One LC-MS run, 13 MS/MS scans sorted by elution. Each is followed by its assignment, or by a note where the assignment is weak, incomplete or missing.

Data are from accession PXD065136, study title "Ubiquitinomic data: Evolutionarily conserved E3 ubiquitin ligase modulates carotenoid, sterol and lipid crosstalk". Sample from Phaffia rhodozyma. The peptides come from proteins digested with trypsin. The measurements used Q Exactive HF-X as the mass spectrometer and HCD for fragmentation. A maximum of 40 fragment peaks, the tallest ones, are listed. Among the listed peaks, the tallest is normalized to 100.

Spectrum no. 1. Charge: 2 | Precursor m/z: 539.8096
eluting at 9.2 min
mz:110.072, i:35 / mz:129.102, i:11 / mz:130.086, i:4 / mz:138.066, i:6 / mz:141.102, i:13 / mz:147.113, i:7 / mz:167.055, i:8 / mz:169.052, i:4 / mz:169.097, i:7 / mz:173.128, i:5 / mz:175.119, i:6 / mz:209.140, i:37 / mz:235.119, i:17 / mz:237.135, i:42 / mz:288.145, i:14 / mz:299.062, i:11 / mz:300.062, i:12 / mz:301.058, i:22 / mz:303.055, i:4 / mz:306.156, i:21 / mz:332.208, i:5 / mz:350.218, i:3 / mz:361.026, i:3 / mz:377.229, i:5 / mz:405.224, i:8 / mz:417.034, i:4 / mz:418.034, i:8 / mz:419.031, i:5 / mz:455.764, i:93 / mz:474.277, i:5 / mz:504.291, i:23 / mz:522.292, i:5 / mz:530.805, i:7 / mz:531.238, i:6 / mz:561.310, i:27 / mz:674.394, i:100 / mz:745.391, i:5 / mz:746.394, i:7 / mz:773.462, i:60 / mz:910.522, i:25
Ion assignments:
175.12 y1 +R
474.28 y3 +K[GG]G
561.31 y4 +S
674.39 y5 +I
773.46 y6 +V
910.52 y7 +H
455.76 y7(2+)
504.29 y8(2+) +P
169.10 b2 +AP
306.16 b3 +H
405.22 b4 +V
288.15 b3-H2O
141.10 a2
377.23 a4
530.81 precursor-H2O(2+)
209.14 int HV-CO
235.12 int PH
237.14 int HV
350.22 int HVI
110.07 imm H
Call: APHVISK[GG]GR (confidence 99%)
Calculated monoisotopic mass: 1077.6043 Da
Error: +0.3 ppm
Backbone bonds with an ion: 7 of 8
Species: Phaffia rhodozyma
Stretches of unproven order: K7-G8

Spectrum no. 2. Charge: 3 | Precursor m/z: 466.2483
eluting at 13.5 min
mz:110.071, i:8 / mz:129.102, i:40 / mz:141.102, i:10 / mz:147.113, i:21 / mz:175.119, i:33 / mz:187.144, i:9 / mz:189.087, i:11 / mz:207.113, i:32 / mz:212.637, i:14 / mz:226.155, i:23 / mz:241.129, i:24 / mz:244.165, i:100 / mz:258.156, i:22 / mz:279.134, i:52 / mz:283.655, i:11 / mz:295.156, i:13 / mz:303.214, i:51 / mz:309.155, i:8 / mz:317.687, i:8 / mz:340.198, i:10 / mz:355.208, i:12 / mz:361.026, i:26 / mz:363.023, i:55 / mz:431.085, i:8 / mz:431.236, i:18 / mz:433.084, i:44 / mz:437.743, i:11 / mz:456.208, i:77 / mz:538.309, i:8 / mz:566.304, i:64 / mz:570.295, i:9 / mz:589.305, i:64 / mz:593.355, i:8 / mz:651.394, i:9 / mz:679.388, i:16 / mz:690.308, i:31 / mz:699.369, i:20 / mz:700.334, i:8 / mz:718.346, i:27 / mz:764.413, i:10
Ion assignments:
175.12 y1 +R
303.21 y2 +K
589.31 y5 +GND
295.16 y5(2+)
718.35 y6 +E
570.30 y10(2+)
258.16 b2 +TR
355.21 b3 +P
566.30 b5 +PN
283.66 b5(2+)
679.39 b6 +L
340.20 b6(2+)
700.33 y6-H2O
241.13 b2-NH3
538.31 a5
651.39 a6
309.16 int PPN
Call: TRPPNLEGNDKR (confidence 99%)
Calculated monoisotopic mass: 1395.7219 Da
Error: +0.9 ppm
Backbone bonds with an ion: 7 of 11
Species: Phaffia rhodozyma
Stretches of unproven order: T1-R2, P4-N5, G8-D10

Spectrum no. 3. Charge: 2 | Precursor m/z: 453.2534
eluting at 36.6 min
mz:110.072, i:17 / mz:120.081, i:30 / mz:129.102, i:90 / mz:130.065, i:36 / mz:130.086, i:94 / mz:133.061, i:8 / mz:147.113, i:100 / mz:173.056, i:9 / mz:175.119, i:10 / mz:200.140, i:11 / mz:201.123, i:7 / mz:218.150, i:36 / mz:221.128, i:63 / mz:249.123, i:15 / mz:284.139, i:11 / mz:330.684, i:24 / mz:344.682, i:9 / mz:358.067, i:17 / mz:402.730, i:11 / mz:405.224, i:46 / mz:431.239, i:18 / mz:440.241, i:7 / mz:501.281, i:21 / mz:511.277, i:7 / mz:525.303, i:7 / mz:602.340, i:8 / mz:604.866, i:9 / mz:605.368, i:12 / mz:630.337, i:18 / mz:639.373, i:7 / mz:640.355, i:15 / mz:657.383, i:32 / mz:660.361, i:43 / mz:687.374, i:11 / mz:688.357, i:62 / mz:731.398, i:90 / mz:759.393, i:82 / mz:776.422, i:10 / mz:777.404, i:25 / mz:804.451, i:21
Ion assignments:
147.11 y1 +K
218.15 y2 +A
501.28 y4 +PW
657.38 y5 +R
804.45 y6 +F
402.73 y6(2+)
249.12 b2 +TF
405.22 b3 +R
688.36 b5 +PW
344.68 b5(2+)
759.39 b6 +A
129.10 y1-H2O
130.09 y1-NH3
200.14 y2-H2O
201.12 y2-NH3
640.36 y5-NH3
221.13 a2
660.36 a5
731.40 a6
284.14 int PW
440.24 int RPW
511.28 int RPWA
120.08 imm F
Call: TFRPWAK (confidence 99%)
Calculated monoisotopic mass: 904.4919 Da
Error: +0.4 ppm
Backbone bonds with an ion: 5 of 6
Species: Phaffia rhodozyma
Stretches of unproven order: P4-W5

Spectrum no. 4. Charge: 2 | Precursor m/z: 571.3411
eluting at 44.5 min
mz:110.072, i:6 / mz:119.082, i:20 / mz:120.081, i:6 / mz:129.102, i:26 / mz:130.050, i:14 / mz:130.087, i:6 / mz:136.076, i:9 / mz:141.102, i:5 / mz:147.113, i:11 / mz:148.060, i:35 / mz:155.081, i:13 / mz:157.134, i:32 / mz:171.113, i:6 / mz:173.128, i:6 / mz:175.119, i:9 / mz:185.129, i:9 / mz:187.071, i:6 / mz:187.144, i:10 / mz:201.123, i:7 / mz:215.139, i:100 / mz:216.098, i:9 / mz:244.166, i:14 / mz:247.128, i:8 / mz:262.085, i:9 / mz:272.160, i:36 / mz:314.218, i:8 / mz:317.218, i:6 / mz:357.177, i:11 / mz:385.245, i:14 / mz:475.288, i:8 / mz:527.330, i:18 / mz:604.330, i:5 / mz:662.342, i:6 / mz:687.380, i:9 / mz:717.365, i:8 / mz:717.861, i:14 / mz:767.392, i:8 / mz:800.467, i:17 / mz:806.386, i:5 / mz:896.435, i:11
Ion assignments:
147.11 y1 +K
244.17 y2 +P
687.38 y7
800.47 y8 +I
129.10 y1-H2O
130.09 y1-NH3
314.22 a2
120.08 imm F
Call: K[GG]VIGPFAAPK (confidence 90%)
Calculated monoisotopic mass: 1140.6655 Da
Error: +1.9 ppm
Backbone bonds with an ion: 4 of 9
Species: Phaffia rhodozyma
Stretches of unproven order: K1-V2, G4-A8
Apparently also in the isolation window: TC[Carbamidomethyl]QEVAKEYESAGIK (3+), giving b2 262.09, y3 317.22, y5 475.29, y6 604.33, y7 767.39, y8 896.44

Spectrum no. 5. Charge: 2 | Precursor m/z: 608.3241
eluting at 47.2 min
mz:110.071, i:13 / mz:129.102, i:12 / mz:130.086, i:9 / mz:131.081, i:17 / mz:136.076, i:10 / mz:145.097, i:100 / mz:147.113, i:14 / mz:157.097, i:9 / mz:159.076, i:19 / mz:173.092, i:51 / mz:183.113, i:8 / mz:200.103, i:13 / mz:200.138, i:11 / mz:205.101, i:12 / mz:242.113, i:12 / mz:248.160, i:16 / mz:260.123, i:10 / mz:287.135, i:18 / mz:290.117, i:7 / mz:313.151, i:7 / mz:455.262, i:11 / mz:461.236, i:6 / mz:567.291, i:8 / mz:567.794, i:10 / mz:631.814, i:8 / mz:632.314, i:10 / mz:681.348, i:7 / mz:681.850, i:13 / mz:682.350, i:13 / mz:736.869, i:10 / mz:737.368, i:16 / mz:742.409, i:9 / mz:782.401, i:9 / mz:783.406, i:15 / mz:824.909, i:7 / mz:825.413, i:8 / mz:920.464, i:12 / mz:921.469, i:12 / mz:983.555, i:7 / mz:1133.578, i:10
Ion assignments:
147.11 y1 +K
455.26 y4 +PNP
742.41 y7 +SVT
983.56 y10 +GAL
290.12 b3 +TMG
129.10 y1-H2O
130.09 y1-NH3
205.10 a2
Call: TMGALSVTPNPK (confidence 90%)
Calculated monoisotopic mass: 1214.6329 Da
Error: +0.6 ppm
Backbone bonds with an ion: 5 of 11
Species: Phaffia rhodozyma
Stretches of unproven order: T1-M2, A4-L5, S6-T8, P9-P11

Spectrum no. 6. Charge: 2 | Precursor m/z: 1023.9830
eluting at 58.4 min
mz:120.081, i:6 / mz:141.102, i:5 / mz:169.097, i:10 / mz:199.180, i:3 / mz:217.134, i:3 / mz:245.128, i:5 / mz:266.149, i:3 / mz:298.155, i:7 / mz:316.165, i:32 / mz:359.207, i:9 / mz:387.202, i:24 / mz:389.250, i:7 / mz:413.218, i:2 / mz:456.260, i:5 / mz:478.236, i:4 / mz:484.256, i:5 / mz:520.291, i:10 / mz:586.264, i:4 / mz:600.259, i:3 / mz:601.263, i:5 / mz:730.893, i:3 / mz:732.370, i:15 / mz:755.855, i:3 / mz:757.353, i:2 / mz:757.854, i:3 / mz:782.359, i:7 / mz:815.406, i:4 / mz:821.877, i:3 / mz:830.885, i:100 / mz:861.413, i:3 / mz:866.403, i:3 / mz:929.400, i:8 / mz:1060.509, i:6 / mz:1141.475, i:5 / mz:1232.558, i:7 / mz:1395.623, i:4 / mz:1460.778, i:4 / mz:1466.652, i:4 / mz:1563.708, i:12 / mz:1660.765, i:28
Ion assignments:
389.25 y2 +K[GG]K
520.29 y3 +M
732.37 y5 +PD
861.41 y6 +E
1060.51 y8 +AQ
1232.56 y10 +GD
1395.62 y11 +Y
1466.65 y12 +A
1563.71 y13 +P
782.36 y13(2+)
1660.77 y14 +P
830.89 y14(2+)
866.40 y15(2+) +A
169.10 b2 +AP
316.17 b3 +F
387.20 b4 +A
484.26 b5 +P
815.41 b8 +PAY
821.88 y14-H2O(2+)
298.16 b3-H2O
141.10 a2
359.21 a4
456.26 a5
217.13 int PF-CO
245.13 int PF
266.15 int APP
413.22 int PFAP
586.26 int PDMK[GG]
601.26 int PPAYGD
120.08 imm F
Call: APFAPPAYGDAQEPDMK[GG]K (confidence 98%)
Calculated monoisotopic mass: 2045.9517 Da
Error: -0.1 ppm
Backbone bonds with an ion: 12 of 17
Species: Phaffia rhodozyma
Stretches of unproven order: A1-P2, G9-D10, A11-Q12, P14-D15, K17-K18

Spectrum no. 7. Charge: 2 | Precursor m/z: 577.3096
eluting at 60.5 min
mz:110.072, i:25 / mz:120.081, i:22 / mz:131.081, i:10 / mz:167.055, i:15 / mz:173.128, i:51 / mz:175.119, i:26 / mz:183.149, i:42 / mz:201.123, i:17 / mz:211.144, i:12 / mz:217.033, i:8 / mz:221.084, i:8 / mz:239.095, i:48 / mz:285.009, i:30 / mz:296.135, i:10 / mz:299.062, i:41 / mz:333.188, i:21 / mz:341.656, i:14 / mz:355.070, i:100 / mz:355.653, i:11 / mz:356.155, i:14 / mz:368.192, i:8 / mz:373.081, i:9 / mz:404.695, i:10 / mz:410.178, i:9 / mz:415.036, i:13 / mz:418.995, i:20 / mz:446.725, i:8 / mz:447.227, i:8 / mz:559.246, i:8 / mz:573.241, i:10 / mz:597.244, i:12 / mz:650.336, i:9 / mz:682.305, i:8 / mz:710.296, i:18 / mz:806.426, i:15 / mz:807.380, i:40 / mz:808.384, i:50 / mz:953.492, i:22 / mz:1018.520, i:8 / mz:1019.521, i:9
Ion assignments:
650.34 y6
806.43 y8 +GV
953.49 y9 +F
201.12 b2 +TV
173.13 a2
120.08 imm F
Call: TVFGVTDSISK (confidence 90%)
Calculated monoisotopic mass: 1152.6027 Da
Error: +1.7 ppm
Backbone bonds with an ion: 3 of 10
Species: Phaffia rhodozyma
Stretches of unproven order: T1-V2, G4-V5, T6-K11
Apparently also in the isolation window: SAHNYHPLPIC[Carbamidomethyl]FDR (3+), giving y1 175.12, b3 296.14, b4 410.18, b5 573.24, y4 597.24, b6 710.30, y6 807.38

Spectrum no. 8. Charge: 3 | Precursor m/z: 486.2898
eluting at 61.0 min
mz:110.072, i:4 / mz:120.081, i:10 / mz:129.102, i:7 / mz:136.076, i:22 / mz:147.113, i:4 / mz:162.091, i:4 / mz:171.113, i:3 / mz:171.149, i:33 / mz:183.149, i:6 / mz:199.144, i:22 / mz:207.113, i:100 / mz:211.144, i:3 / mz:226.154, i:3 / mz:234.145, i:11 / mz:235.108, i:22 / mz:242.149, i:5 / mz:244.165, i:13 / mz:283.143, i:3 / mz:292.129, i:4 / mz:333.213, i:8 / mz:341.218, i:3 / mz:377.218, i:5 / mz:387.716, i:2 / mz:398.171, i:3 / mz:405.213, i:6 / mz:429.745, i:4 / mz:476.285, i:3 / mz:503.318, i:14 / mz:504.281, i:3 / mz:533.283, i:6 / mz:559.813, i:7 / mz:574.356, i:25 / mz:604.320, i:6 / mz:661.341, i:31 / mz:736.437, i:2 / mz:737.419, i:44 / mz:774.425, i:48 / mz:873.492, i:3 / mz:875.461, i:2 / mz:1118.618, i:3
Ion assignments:
147.11 y1 +K
244.17 y2 +P
736.44 y6
1118.62 y10
559.81 y10(2+)
226.15 b2 +KP
429.75 b8(2+)
129.10 y1-H2O
110.07 imm H
Call: KPLPDAVHILEPK (confidence 90%)
Calculated monoisotopic mass: 1455.8449 Da
Error: +1.8 ppm
Backbone bonds with an ion: 6 of 12
Species: Phaffia rhodozyma
Stretches of unproven order: K1-P2, P4-V7, I9-E11
Apparently also in the isolation window: SFYAGLVSK (2+), giving y2 234.15, b2 235.11, y3 333.21, b3 398.17, y5 503.32, y6 574.36, y7 737.42

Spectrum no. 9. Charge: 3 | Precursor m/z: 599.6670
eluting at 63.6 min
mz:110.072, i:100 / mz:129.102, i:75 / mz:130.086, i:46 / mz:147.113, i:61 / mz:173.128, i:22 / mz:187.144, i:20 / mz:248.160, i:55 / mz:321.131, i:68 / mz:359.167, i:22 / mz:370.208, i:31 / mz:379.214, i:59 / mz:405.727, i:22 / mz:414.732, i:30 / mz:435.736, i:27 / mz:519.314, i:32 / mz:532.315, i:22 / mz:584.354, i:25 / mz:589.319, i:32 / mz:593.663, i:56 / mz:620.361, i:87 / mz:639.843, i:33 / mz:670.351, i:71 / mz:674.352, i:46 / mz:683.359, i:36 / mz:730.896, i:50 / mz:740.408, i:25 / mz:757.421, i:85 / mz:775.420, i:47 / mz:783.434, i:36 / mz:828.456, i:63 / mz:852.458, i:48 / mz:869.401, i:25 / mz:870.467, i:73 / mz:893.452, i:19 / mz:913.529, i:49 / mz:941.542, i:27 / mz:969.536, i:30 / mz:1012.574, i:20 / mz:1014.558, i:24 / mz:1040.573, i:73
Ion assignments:
147.11 y1 +K
248.16 y2 +T
519.31 y5 +SLA
620.36 y6 +T
757.42 y7 +H
379.21 y7(2+)
828.46 y8 +A
414.73 y8(2+)
1014.56 y10 +SV
532.32 y15(3+)
359.17 b3 +SDR
670.35 b6 +PTL
783.43 b7 +L
870.47 b8 +S
435.74 b8(2+)
969.54 b9 +V
1040.57 b10 +A
589.32 b11(2+) +H
639.84 b12(2+) +T
683.36 b13(2+) +S
775.42 b15(2+) +LA
129.10 y1-H2O
130.09 y1-NH3
370.21 y7-H2O(2+)
405.73 y8-H2O(2+)
852.46 b8-H2O
674.35 b13-H2O(2+)
730.90 b14-H2O(2+)
941.54 a9
1012.57 a10
593.66 precursor-H2O(3+)
110.07 imm H
Call: SDRPTLLSVAHTSLATK (confidence 99%)
Calculated monoisotopic mass: 1795.9792 Da
Error: -0.0 ppm
Backbone bonds with an ion: 12 of 16
Species: Phaffia rhodozyma
Stretches of unproven order: S1-D2, P4-L6, L14-A15

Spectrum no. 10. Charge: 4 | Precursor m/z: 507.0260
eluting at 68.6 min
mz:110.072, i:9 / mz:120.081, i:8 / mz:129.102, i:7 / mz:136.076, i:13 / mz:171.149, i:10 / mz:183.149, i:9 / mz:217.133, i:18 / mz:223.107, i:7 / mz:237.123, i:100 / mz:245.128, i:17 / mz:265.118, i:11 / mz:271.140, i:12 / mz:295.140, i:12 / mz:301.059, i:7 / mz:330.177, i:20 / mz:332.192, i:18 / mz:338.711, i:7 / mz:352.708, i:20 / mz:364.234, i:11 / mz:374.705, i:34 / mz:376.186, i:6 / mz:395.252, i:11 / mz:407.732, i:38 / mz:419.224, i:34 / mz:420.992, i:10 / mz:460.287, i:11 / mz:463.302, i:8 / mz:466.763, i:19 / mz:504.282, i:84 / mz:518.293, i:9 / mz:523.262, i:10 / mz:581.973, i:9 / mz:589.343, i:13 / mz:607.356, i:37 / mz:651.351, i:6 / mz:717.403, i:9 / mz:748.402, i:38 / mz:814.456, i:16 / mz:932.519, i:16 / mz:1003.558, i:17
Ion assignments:
460.29 y4
581.97 y15(3+)
110.07 imm H
Call: APLPHNLC[Carbamidomethyl]AHLQNVTLAR (confidence 60%)

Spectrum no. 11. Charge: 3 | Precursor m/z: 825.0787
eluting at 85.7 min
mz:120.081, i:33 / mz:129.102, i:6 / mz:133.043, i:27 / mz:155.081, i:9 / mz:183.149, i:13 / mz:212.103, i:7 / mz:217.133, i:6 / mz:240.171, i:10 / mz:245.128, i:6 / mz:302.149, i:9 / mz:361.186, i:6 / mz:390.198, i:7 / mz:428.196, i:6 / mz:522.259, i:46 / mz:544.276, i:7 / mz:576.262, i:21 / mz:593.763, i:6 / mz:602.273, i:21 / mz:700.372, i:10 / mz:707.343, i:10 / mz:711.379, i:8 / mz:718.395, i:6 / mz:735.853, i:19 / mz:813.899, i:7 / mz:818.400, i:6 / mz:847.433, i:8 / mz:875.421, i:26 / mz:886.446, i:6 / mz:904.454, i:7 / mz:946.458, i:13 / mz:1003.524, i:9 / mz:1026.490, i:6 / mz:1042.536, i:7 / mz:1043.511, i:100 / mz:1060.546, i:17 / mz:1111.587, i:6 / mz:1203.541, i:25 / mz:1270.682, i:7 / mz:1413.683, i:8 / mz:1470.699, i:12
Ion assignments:
390.20 y3 +NEK
576.26 y5 +GE
818.40 y6 +K[GG]
875.42 y7 +G
946.46 y8 +A
1043.51 y9 +P
522.26 y9(2+)
1203.54 y10 +C[Carbamidomethyl]
602.27 y10(2+)
1413.68 y12 +PI
707.34 y12(2+)
1470.70 y13 +G
735.85 y13(2+)
813.90 y15(2+) +GV
361.19 b4
718.40 b7 +PFL
847.43 b8 +E
904.45 b9 +G
1003.52 b10 +V
1060.55 b11 +G
1270.68 b13 +PI
1026.49 y9-NH3
593.76 y10-NH3(2+)
886.45 b9-H2O
129.10 a2
155.08 int GP
217.13 int PF-CO
245.13 int PF
302.15 int FGP
428.20 int GPIC[Carbamidomethyl]
544.28 int PFLEG
120.08 imm F
133.04 imm C(cam)
Call: VGFGPFLEGVGPIC[Carbamidomethyl]PAGK[GG]GENEK (confidence 99%)
Calculated monoisotopic mass: 2472.2107 Da
Error: +1.4 ppm
Backbone bonds with an ion: 13 of 22
Species: Phaffia rhodozyma
Stretches of unproven order: V1-G4, P5-L7, P12-I13, G19-E20, N21-K23

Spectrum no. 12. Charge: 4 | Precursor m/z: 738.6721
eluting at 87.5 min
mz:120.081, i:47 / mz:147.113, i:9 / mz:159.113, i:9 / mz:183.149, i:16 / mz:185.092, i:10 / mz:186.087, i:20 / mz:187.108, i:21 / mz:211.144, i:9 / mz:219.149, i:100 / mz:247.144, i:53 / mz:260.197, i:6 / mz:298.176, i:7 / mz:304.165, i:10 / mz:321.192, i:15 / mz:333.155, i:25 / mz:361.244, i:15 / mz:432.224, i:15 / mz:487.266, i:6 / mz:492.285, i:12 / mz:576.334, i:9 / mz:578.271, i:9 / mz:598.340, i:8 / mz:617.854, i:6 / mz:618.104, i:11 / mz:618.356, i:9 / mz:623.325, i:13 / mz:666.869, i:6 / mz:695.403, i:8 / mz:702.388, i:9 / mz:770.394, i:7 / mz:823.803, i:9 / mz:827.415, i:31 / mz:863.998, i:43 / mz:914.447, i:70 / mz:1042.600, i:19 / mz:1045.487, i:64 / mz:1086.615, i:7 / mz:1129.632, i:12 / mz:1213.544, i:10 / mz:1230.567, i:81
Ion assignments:
598.34 y10(2+)
666.87 y11(2+) +H
702.39 y12(2+) +A
864.00 y15(2+) +PLI
576.33 y15(3+)
1042.60 y18(2+) +PFL
695.40 y18(3+)
1129.63 y20(2+) +SS
187.11 b2 +SV
159.11 a2
298.18 int LPS
120.08 imm F
Call: SVLPSPISSPFLPLIAHPVC[Carbamidomethyl]QRPALVR (confidence 90%)
Calculated monoisotopic mass: 2950.6579 Da
Error: +0.5 ppm
Backbone bonds with an ion: 7 of 26
Species: Phaffia rhodozyma
Stretches of unproven order: S1-V2, L3-I7, P10-L12, P13-I15, P18-R27
Apparently also in the isolation window: VFGQMSGFMMTLK (2+), giving y1 147.11, b2 247.14, y2 260.20, b3 304.17, y3 361.24, b4 432.22, y4 492.29, y5 623.33, y6 770.39, y7 827.42, y8 914.45, y9 1045.49, y11 1230.57

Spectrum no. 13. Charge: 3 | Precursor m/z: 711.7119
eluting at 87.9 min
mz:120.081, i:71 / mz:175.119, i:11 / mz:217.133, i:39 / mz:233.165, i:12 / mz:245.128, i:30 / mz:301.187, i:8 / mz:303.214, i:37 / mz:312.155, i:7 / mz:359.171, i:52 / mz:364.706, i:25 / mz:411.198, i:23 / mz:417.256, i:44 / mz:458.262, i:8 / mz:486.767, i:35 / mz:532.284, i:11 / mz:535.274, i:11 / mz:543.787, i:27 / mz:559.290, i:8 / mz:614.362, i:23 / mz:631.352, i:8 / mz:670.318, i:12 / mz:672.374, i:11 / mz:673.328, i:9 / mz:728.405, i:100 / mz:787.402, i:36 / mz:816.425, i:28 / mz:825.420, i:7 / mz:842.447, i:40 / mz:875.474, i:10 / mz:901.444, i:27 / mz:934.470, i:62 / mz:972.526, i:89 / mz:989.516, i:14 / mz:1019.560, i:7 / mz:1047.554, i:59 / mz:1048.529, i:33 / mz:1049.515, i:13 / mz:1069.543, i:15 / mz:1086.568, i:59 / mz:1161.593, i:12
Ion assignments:
175.12 y1 +R
417.26 y2 +K[GG]
532.28 y3 +D
631.35 y4 +V
728.41 y5 +P
364.71 y5(2+)
842.45 y6 +N
989.52 y7 +F
1086.57 y8 +P
543.79 y8(2+)
559.29 b5
672.37 b6 +L
787.40 b7 +D
934.47 b8 +F
1047.55 b9 +I
825.42 y6-NH3
1069.54 y8-NH3
535.27 y8-NH3(2+)
1019.56 a9
217.13 int PF-CO
245.13 int PF
312.16 int PVD
359.17 int PFN
670.32 int PFNPVD
120.08 imm F
Call: KGMELLDFIPFNPVDK[GG]R (confidence 99%)
Calculated monoisotopic mass: 2132.1088 Da
Error: +2.4 ppm
Backbone bonds with an ion: 12 of 16
Stretches of unproven order: K1-L5